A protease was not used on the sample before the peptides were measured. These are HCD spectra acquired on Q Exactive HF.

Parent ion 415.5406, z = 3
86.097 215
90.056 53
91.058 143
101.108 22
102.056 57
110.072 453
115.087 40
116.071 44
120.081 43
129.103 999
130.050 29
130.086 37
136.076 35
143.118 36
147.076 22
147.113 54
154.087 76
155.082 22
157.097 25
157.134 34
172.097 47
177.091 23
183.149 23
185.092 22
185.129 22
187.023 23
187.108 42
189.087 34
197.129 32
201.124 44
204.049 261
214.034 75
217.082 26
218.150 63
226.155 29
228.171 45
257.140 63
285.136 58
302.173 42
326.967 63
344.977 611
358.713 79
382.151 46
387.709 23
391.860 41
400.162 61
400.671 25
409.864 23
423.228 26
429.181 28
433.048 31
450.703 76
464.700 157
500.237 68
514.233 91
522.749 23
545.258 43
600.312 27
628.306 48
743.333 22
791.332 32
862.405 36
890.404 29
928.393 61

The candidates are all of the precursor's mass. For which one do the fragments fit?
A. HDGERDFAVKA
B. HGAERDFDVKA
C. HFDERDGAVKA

(C)

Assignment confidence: 99%
Fragment matches:
90.056	y1
101.108	immonium K
102.056	immonium E
110.072	immonium H
120.081	immonium F
201.124	y2-NH3
218.150	y2
257.140	a2
285.136	b2
382.151	b3-H2O
400.162	b3
400.671	b6²⁺
409.864	precursor-NH3³⁺
423.228	y8²⁺
429.181	b7²⁺
464.700	b8²⁺
514.233	b9²⁺
928.393	b8